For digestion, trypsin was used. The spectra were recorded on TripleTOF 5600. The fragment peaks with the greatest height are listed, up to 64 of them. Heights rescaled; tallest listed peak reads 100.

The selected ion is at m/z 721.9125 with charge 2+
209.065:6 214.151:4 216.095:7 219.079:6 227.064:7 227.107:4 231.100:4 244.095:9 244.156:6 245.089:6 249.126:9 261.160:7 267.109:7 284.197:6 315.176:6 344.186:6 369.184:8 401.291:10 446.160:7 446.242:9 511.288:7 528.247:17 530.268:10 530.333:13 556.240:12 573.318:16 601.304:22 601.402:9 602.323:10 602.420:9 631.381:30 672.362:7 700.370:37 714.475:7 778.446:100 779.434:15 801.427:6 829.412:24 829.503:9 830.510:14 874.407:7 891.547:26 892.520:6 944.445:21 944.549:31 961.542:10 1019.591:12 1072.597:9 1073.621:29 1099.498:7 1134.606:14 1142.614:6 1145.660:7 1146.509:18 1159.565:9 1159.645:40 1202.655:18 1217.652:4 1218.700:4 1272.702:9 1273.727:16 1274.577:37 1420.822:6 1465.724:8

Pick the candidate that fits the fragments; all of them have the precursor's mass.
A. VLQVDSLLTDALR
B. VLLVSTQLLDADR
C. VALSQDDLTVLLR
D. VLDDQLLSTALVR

Choice C, VALSQDDLTVLLR. Matching b and y ions: 0 for A, 0 for B, 9 for C and 0 for D.

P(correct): 99%
Peaks accounted for: b3 (284.197); y3 (401.291); y5 (601.402); y6 (714.475); y7 (829.503); y8 (944.549); y9 (1072.597); y10-NH3 (1142.614); y10 (1159.645); y11 (1272.702)